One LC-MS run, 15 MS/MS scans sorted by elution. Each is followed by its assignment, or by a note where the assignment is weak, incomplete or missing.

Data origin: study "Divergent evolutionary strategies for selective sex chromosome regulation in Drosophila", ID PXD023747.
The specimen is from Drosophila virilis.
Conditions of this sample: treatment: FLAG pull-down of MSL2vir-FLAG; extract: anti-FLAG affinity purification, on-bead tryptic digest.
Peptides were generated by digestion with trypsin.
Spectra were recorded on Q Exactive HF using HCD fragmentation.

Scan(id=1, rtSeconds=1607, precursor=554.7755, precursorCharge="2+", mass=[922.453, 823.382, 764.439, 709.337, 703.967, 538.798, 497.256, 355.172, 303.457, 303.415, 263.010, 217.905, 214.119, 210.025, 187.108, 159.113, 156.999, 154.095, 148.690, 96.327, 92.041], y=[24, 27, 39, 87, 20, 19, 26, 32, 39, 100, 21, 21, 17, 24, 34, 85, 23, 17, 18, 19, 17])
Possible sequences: {"SVVNPDQGHR": 0.65}
Peak annotations:
159.113  a2
187.108  b2
214.119  internal VN
355.172  y6++
497.256  y4
709.337  y6
823.382  y7
922.453  y8

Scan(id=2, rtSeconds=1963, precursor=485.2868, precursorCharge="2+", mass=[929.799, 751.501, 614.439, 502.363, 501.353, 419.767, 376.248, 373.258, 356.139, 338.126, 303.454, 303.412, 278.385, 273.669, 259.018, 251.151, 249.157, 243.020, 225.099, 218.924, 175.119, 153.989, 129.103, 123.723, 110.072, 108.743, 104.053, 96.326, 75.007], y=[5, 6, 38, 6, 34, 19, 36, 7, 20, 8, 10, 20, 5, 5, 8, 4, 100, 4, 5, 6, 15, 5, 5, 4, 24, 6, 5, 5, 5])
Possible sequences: {"MSHLKVVR": 0.99}
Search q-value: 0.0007 | Species: Drosophila virilis
Peak annotations:
104.053  imm. M
110.072  imm. H
175.119  y1
225.099  internal SH
251.151  internal HL
338.126  b3-H2O
356.139  b3
373.258  y3
376.248  y6++
419.767  y7++
501.353  y4
614.439  y5
751.501  y6

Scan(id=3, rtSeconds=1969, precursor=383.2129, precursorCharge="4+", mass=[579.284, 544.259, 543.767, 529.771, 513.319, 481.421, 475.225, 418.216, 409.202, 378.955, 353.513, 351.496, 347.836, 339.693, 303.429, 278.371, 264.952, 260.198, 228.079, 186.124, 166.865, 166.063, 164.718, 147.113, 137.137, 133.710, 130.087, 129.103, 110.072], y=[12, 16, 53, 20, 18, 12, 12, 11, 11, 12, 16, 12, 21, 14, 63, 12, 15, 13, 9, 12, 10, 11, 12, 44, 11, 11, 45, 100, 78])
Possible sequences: {"GLRNQHENHAILK": 0.95}
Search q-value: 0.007 | Species: Drosophila virilis
Peak annotations:
110.072  imm. H
129.103  y1-H2O
130.087  y1-NH3
147.113  y1
260.198  y2
378.955  prec-NH3++++
409.202  b7-H2O++
418.216  b7++
543.767  b9++
579.284  b10++

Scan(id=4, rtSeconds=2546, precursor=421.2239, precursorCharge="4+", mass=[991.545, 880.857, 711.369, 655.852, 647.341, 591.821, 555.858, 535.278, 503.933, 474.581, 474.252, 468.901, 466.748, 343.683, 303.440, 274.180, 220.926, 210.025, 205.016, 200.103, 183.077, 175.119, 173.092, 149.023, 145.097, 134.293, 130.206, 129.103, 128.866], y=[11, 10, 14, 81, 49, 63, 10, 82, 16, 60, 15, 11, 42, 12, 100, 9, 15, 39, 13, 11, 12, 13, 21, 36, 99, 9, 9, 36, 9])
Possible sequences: {"TAAQQLHTNLGSRER": 0.90}
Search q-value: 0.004 | Species: Drosophila virilis
Peak annotations:
145.097  a2
173.092  b2
175.119  y1
200.103  internal AQ
466.748  y8++
503.933  y13+++
535.278  y9++
591.821  y10++
647.341  y11-NH3++
655.852  y11++
711.369  y12-NH3++

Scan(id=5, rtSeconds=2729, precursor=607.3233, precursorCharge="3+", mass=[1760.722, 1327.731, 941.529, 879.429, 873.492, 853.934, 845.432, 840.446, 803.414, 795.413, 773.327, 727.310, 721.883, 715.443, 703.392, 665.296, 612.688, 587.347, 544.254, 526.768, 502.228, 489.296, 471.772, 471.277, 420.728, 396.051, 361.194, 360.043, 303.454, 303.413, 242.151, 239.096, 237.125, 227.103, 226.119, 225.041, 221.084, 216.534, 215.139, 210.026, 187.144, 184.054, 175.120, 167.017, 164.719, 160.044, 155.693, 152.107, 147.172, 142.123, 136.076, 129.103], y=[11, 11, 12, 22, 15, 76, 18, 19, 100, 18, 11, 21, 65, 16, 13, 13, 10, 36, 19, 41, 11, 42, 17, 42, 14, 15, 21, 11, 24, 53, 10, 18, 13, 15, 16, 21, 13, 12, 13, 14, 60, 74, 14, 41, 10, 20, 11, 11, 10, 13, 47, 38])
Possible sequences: {"LTYTERDPEKLQQAK": 0.90}
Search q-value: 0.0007 | Species: Drosophila virilis
Peak annotations:
129.103  y1-H2O
136.076  imm. Y
187.144  a2
215.139  b2
227.103  internal PE
242.151  internal LQ
471.277  y8++
502.228  internal TERD
544.254  b9-H2O++
587.347  y5
715.443  y6
721.883  y12++
803.414  y13++
845.432  y14-NH3++
853.934  y14++
879.429  b7
941.529  y8

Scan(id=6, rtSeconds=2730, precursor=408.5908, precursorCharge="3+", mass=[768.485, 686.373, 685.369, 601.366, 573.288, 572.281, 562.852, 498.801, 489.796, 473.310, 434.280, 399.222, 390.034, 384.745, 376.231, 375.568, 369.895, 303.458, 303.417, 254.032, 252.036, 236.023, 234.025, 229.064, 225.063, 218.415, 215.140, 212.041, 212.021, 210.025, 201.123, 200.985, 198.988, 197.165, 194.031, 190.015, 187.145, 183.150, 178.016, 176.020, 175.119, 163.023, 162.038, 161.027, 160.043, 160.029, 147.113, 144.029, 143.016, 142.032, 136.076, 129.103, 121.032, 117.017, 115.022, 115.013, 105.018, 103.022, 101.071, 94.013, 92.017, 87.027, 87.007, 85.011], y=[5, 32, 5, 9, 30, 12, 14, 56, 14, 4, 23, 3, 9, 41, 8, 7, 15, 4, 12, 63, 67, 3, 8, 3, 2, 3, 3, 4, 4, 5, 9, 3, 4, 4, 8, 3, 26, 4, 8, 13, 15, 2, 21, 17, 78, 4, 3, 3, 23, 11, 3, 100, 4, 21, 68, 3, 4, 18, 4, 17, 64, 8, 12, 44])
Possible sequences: {"VKEVPLNIRR": 0.75}
Peak annotations:
175.119  y1
375.568  y9+++
376.231  y6-NH3++
384.745  y6++
434.280  y7++
489.796  y8-H2O++
498.801  y8++
562.852  y9++
768.485  y6

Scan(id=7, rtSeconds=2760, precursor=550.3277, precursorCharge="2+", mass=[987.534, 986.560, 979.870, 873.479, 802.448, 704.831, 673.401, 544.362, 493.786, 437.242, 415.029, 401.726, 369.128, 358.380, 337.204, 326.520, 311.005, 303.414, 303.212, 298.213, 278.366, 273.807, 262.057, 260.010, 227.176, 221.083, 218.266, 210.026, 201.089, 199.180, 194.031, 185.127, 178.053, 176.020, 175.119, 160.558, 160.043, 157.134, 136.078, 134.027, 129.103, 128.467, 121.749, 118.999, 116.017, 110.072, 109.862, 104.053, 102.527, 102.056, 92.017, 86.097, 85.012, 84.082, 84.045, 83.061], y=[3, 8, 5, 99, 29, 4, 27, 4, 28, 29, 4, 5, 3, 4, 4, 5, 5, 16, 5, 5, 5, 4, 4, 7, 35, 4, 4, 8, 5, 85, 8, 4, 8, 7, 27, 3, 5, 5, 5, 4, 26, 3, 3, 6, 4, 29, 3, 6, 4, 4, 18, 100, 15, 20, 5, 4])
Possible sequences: {"LLAEEQLKR": 0.99}
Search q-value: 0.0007 | Species: Drosophila virilis
Peak annotations:
84.045  imm. E-H2O
84.082  imm. K-NH3
86.097  imm. L/I
102.056  imm. E
157.134  internal LA-CO
175.119  y1
185.127  internal LA
199.180  a2
201.089  internal AE
227.176  b2
298.213  b3
303.212  y2
337.204  y5++
401.726  y6++
437.242  y7++
493.786  y8++
544.362  y4
673.401  y5
802.448  y6
873.479  y7
986.560  y8

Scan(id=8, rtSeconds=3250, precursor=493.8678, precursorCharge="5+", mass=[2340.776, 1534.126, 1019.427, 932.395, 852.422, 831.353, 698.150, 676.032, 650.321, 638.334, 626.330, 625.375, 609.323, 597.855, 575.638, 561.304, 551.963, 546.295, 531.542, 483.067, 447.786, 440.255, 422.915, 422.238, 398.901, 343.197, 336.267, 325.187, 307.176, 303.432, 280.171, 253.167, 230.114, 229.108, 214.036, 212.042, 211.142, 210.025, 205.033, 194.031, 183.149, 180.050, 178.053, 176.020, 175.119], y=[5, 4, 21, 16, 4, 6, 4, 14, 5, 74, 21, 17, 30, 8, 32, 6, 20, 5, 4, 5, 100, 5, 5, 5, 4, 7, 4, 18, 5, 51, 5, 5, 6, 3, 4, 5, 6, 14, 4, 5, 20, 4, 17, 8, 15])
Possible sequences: {"QTLPISTAEEETRDLRPPQKR": 0.98}
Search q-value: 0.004 | Species: Drosophila virilis
Peak annotations:
175.119  y1
183.149  internal LP-CO
211.142  internal LP
230.114  b2
325.187  b3-H2O
343.197  b3
422.238  b4-H2O
422.915  y10+++
440.255  b4
447.786  y7++
551.963  y13+++
575.638  y14+++
609.323  y15+++
625.375  y5
638.334  y16+++
676.032  y17+++

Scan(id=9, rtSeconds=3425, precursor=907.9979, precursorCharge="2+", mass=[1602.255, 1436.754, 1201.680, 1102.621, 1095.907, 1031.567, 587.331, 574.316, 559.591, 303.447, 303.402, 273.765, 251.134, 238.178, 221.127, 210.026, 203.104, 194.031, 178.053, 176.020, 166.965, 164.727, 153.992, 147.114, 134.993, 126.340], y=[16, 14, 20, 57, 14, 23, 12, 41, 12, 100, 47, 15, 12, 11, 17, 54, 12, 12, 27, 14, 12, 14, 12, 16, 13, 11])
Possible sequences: {"TTTNPVVATVVSAPTSAAK": 0.90}
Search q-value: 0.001 | Species: Drosophila virilis
Peak annotations:
147.114  y1
203.104  b2
574.316  y6
1031.567  y11
1102.621  y12
1201.680  y13

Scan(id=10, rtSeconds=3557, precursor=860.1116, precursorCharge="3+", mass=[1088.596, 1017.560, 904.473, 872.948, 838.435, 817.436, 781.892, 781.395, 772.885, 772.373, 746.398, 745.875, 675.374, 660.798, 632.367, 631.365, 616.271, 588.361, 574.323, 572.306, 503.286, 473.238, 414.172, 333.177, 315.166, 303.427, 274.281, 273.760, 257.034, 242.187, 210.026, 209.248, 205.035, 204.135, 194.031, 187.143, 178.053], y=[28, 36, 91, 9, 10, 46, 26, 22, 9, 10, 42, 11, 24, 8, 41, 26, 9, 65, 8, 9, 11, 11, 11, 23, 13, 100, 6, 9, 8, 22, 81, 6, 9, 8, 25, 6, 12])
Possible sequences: {"LKHFEKFNDTTEALSAATAAVEGK": 0.90}
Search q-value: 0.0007 | Species: Drosophila virilis
Peak annotations:
204.135  y2
242.187  b2
315.166  y3-H2O
333.177  y3
503.286  y5
574.323  y6
675.374  y7
745.875  b12++
746.398  y8
772.373  b13-H2O++
772.885  b13-NH3++
781.395  b13++
781.892  b13++ isotope
817.436  y9
904.473  y10
1017.560  y11
1088.596  y12

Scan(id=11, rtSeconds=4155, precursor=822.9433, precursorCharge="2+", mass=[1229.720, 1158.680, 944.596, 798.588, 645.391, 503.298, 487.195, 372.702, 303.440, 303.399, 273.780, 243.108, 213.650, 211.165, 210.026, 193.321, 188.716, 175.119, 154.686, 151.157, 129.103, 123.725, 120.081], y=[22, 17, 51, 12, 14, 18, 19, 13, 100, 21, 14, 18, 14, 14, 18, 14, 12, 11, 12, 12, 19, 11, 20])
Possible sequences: {"(ac)-MNQADVSKLISQLR": 0.80}
Peak annotations:
175.119  y1
487.195  b4
503.298  y4
944.596  y8
1158.680  y10
1229.720  y11

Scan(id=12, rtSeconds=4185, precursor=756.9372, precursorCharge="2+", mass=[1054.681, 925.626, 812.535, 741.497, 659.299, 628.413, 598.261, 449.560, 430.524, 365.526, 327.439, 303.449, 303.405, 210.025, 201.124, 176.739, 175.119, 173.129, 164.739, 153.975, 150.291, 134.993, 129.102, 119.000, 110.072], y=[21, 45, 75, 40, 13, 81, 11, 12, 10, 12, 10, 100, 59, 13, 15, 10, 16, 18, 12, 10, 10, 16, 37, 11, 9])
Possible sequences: {"LSEEELALGALLVR": 0.99}
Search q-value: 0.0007 | Species: Drosophila virilis
Peak annotations:
173.129  a2
175.119  y1
201.124  b2
628.413  y6
741.497  y7
812.535  y8
925.626  y9

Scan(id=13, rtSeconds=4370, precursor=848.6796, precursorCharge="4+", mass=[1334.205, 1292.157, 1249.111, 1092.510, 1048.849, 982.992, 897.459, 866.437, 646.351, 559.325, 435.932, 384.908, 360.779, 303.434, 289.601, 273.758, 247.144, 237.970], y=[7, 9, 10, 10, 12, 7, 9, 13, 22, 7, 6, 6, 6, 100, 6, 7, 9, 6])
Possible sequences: unknown

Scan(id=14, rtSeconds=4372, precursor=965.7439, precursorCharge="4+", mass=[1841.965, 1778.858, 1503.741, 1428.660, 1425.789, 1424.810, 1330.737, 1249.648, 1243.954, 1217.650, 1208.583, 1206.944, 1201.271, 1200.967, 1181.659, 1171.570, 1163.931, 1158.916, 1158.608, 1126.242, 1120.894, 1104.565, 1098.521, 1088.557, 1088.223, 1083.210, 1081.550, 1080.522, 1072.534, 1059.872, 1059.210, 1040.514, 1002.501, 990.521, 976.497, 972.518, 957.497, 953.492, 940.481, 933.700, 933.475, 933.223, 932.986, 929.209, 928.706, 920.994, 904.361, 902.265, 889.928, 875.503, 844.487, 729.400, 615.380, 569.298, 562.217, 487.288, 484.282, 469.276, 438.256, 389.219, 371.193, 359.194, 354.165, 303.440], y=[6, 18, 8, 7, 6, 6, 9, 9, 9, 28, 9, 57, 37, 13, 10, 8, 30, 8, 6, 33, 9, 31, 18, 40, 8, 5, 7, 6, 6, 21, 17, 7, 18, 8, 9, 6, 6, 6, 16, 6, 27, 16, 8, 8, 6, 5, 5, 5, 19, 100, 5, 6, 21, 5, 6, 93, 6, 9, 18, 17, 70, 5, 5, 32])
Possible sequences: {"IQELNSGIGELRQLLSC(cam)AVC(cam)C(cam)QLLNDPYKPKDK": 0.99}
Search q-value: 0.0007
Peak annotations:
354.165  b3-NH3
371.193  b3
389.219  internal PYK
438.256  y7++
469.276  y4-H2O
484.282  b4
487.288  y4
615.380  y5
875.503  y7
889.928  y14++
940.481  y23+++
972.518  y8-H2O
990.521  y8
1002.501  y25+++
1059.210  y27+++
1088.223  y28+++
1098.521  y18++
1104.565  y9
1126.242  y29+++
1163.931  y30+++
1206.944  y31+++
1217.650  y10
1249.648  y32+++
1330.737  y11
1778.858  y14

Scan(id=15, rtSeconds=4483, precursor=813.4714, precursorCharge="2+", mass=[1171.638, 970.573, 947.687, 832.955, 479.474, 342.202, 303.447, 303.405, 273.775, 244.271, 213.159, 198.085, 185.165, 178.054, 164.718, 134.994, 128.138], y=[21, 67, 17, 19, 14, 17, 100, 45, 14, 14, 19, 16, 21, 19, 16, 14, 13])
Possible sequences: {"IVEISNPIIMDLLR": 0.80}
Peak annotations:
185.165  a2
213.159  b2
342.202  b3
970.573  y8
1171.638  y10